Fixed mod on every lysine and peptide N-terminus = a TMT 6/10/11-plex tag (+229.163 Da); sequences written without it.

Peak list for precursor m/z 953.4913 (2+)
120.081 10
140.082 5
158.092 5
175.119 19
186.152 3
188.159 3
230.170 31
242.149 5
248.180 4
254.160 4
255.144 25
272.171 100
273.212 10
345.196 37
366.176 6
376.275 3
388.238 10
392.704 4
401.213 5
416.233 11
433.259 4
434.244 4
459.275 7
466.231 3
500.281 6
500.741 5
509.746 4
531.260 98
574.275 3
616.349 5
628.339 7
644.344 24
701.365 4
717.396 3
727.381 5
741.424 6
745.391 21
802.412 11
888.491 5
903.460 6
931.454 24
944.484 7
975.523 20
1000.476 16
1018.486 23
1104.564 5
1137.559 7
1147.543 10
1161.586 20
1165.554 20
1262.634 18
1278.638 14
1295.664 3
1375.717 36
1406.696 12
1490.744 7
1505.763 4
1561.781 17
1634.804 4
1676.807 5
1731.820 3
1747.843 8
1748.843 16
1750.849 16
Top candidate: DADLTGESFLQVEPR
Chance of being right: 99%
Other possibilities: none
Elemental formula: C80[13C]4H133N20[15N]O29
Share of listed intensity explained: 85%
Bond coverage: 14 of 14
Taxon: Drosophila melanogaster
Peak assignments: 272.171 is y2, 531.260 is b3, 345.196 is b1, 1375.717 is y12, 230.170 is whole tag, 255.144 is y2-NH3, 931.454 is b7, 644.344 is b4, 1018.486 is b8, 745.391 is b5, 1165.554 is b9, 1161.586 is y10, 975.523 is y8, 175.119 is y1, 1262.634 is y11, 1561.781 is y14, 1000.476 is b8-H2O, 1278.638 is b10, 1406.696 is b11, 802.412 is b6, 416.233 is b2, 388.238 is a2, 120.081 is Imm-F, 1147.543 is b9-H2O, 1490.744 is y13, 628.339 is y5, 1137.559 is a9, 944.484 is precursor-H2O(2+), 741.424 is y6, 903.460 is a7, 500.281 is y4, 888.491 is y7, 158.092 is y1-NH3, 242.149 is int(LQ), 616.349 is a4, 1104.564 is y9, 401.213 is y3, 727.381 is b5-H2O, 1505.763 is b12, 1634.804 is b13, 254.160 is y2-H2O, 717.396 is a5

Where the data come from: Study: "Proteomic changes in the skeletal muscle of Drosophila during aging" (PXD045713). Species of origin: Drosophila melanogaster. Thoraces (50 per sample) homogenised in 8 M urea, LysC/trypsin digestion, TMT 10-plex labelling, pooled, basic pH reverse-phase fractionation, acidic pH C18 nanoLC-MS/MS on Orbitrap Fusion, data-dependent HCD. Experimental condition: run type: fraction series; strain: w1118; material: thorax (skeletal muscle), male; mixed conditions: age 1 week and 8 weeks; fraction: 4. The peptides result from digestion with trypsin. Recorded with HCD fragmentation (instrument: Orbitrap Fusion).